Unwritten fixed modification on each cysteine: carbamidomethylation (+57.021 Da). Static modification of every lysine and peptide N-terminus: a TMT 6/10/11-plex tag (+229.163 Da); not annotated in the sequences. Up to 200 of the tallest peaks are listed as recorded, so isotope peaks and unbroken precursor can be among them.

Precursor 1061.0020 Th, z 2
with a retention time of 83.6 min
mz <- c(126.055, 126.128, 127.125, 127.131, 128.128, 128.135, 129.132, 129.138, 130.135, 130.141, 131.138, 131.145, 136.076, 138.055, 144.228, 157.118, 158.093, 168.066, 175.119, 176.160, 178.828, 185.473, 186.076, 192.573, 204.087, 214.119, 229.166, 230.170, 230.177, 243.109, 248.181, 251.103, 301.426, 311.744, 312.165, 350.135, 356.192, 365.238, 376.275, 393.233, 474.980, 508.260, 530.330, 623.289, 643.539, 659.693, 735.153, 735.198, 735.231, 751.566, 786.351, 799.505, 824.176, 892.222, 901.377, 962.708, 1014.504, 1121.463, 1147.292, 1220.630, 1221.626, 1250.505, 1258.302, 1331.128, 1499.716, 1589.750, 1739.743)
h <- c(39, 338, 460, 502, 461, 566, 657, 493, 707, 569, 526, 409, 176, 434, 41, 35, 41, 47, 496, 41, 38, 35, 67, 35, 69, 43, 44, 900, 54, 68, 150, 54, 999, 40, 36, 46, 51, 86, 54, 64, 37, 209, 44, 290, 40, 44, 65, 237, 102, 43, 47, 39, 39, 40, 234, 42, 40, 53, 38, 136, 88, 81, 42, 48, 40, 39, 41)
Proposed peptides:
1. YDDYDYGEINQLLDR (medium, 70%)
2. YDDYDYGEVNQLLER (very low, 20%)
More than one sequence is compatible with the scan.
Measured neutral mass: 2119.989 Da
Labelled peaks (best match): {"230.170": "intact tag", "130.135": "reporter", "129.132": "reporter", "130.141": "reporter", "128.135": "reporter", "131.138": "reporter", "127.131": "reporter", "175.119": "y(1)+", "129.138": "reporter", "128.128": "reporter", "127.125": "reporter", "131.145": "reporter", "126.128": "reporter", "623.289": "b(3)+", "901.377": "b(5)+", "508.260": "b(2)+", "136.076": "imm(Y)", "1220.630": "y(10)+", "1221.626": "y(10)+ 13C", "365.238": "a(1)+", "1250.505": "b(8)+", "393.233": "b(1)+", "1121.463": "b(7)+", "356.192": "int(INQ)", "786.351": "b(4)+", "350.135": "int(YGE)", "158.093": "y(1)-NH3+"}

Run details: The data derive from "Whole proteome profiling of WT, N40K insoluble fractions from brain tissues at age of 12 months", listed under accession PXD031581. The material is from Mus musculus. Insoluble proteome of hippocampus from 12-month-old wild-type and N40K transgenic mice (splicing-related Alzheimer's disease model) was profiled to find protein changes in insoluble fractions. Samples were TMT-multiplexed and fractionated by basic pH reverse-phase chromatography before LC-MS/MS. Protease for the digest: trypsin. The instrument in this experiment was Q Exactive HF; ions were fragmented by HCD.